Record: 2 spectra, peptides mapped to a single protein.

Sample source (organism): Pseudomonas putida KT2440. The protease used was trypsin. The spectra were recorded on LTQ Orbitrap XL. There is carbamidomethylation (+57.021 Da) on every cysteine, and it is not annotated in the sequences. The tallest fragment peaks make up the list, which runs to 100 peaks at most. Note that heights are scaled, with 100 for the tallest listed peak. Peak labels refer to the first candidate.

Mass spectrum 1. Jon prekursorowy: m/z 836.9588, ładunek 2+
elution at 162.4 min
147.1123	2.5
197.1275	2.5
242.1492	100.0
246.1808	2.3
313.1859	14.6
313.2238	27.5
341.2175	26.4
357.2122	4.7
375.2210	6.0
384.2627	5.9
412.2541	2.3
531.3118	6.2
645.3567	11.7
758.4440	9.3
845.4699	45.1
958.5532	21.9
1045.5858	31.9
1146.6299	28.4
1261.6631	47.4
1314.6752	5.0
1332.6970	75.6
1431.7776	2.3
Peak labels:
mz,ion
242.1492,b3+
1332.6970,y13+
1261.6631,y12+
845.4699,y8+
1045.5858,y10+
1146.6299,y11+
313.2238,a4+
341.2175,b4+
958.5532,y9+
645.3567,y6+
758.4440,y7+
531.3118,y5+
375.2210,y3+
384.2627,a5+
1314.6752,y13-H2O+
357.2122,y3-H2O+
147.1123,y1+
412.2541,b5+
246.1808,y2+
1431.7776,y14+
Best candidate: AGLVADTSISLNGVEVK - very high, 99%

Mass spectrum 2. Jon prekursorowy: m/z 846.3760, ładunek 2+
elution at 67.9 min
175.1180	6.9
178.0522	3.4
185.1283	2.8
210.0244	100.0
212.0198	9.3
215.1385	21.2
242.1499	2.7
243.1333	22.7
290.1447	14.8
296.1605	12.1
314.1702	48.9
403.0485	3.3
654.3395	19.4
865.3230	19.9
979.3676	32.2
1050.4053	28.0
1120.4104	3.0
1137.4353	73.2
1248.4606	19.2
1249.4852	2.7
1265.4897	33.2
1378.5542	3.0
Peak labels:
mz,ion
1137.4353,y11+
314.1702,b3+
1265.4897,y12+
979.3676,y9+
1050.4053,y10+
243.1333,b2+
215.1385,a2+
865.3230,y8+
1248.4606,y12-NH3+
290.1447,y2+
296.1605,b3-H2O+
175.1180,y1+
1120.4104,y11-NH3+
185.1283,internal LA
242.1499,internal LQ
Best candidate: ELALQSANGSNSDDDR - very high, 99%

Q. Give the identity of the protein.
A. Flagellin (fliC, Q88ES5).

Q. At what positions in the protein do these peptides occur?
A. ELALQSANGSNSDDDR (94-109), AGLVADTSISLNGVEVK (496-512).

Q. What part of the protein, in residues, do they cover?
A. Coverage by residue: 33 of 687 (5%).